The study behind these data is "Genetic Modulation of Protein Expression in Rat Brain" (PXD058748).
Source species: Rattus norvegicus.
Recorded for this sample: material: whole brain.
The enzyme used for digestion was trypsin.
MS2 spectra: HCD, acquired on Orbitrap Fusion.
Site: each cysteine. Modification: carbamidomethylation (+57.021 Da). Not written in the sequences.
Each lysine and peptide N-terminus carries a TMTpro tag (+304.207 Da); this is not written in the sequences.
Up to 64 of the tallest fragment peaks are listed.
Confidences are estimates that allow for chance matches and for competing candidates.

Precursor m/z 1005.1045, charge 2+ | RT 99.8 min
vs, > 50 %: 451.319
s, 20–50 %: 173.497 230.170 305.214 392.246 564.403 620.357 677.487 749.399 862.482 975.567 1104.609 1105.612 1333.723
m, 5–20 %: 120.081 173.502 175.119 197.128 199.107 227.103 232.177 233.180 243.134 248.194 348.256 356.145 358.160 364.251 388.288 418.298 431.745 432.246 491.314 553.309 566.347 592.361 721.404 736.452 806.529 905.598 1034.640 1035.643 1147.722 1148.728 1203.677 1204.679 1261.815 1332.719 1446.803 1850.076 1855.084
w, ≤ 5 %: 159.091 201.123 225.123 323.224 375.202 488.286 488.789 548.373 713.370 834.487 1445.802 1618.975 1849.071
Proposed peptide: SVEELLEVELLK (confidence 99%)
Molecular formula: C79[13C]14H159N15[15N]4O28
Precursor mass error: -0.4 ppm
Backbone bonds with an ion: 11 of 11
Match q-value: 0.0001
Protein match: Kinectin 1 (Ktn1, A0A8I6A4W2)
Position in protein: 814-825
Observed mass: 2008.194 Da
Order not fixed by the main ion series: none
Peak assignments: 451.319 [y(1)], 564.403 [y(2)], 677.487 [y(3)], 806.529 [y(4)], 905.598 [y(5)], 1034.640 [y(6)], 1147.722 [y(7)], 392.246 [b(1)], 491.314 [b(2)], 620.357 [b(3)], 749.399 [b(4)], 862.482 [b(5)], 975.567 [b(6)], 1104.609 [b(7)], 1203.677 [b(8)], 1332.719 [b(9)], 1445.802 [b(10)], 364.251 [a(1)], 592.361 [a(3)], 721.404 [a(4)], 834.487 [a(5)], 225.123 [int. EL-H2O], 243.134 [int. EL], 358.160 [int. VEE], 305.214 [intact tag], 1035.643 [y(6) iso1], 1105.612 [b(7) iso1]